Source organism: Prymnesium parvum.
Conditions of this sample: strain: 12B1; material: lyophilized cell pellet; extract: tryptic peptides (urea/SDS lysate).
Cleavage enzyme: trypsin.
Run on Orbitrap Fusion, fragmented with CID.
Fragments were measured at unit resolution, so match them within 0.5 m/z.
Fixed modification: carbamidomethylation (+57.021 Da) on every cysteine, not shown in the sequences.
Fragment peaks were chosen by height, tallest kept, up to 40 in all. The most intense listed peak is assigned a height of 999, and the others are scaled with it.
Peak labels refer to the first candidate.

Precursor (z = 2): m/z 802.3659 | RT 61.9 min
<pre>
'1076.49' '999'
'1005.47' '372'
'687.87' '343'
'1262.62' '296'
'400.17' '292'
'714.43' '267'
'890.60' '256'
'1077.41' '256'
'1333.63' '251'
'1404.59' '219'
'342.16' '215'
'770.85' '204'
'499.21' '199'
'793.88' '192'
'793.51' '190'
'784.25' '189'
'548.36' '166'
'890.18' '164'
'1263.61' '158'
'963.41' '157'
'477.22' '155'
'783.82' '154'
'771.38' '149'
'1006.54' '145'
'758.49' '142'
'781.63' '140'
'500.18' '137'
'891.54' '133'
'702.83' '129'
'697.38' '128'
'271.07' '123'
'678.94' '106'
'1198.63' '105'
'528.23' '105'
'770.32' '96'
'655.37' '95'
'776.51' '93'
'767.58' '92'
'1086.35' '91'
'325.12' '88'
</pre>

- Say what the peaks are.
  477.22 = y5 | 548.36 = y6 | 776.51 = y8 | 1005.47 = y11 | 1076.49 = y12 | 1262.62 = y13 | 1333.63 = y14 | 1404.59 = y15 | 702.83 = y15++ | 271.07 = b3 | 342.16 = b4 | 528.23 = b5 | 714.43 = b7 | 771.38 = b8 | 1198.63 = b13 | 325.12 = b4-NH3 | 697.38 = b7-NH3 | 793.51 = prec-H2O++ | 1006.54 = y11 isotope | 1077.41 = y12 isotope | 1263.61 = y13 isotope

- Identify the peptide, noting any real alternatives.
  AQAAWADGGDIAADGSK
Certainty: 99%

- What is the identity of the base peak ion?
  m/z 1076.49 is y12: the last 12 residues (ADGGDIAADGSK), charge 1+.

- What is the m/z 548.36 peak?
  m/z 548.36 = y6; the last 6 residues (AADGSK), charge 1+.

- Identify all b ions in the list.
  b3, b4, b5, b7, b8 and b13.